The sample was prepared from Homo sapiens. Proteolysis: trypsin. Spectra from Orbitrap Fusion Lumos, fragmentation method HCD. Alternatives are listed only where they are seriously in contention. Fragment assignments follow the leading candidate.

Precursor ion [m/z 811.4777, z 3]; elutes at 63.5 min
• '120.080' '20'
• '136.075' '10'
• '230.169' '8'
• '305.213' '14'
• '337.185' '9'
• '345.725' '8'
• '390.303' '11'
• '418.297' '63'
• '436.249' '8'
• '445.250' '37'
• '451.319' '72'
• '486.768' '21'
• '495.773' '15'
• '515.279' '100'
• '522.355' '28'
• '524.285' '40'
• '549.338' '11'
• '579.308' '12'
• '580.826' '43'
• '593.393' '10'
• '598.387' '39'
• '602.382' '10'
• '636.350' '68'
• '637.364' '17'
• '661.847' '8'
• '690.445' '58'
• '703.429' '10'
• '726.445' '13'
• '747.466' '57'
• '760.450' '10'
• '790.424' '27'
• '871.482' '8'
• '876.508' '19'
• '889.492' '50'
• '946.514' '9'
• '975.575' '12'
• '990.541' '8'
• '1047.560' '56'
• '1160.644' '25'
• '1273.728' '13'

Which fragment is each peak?
| m/z | ion |
|---|---|
| 451.319 | y1 |
| 636.350 | b3 |
| 690.445 | y4 |
| 747.466 | y5 |
| 1047.560 | b8 |
| 889.492 | b6 |
| 522.355 | y2 |
| 790.424 | b5 |
| 1160.644 | b9 |
| 876.508 | y6 |
| 305.213 | tag ion |
| 1273.728 | b10 |
| 975.575 | y7 |
| 593.393 | y3 |
| 990.541 | b7 |
| 871.482 | b6-18 |
| 345.725 | y4^2 |

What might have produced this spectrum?
(+304.21)-TTEPGVTGLLLAVEGPAAK(+304.21), confident, 99%

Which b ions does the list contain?
b3, b5, b6, b7, b8, b9 and b10.

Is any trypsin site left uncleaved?
Count: 0.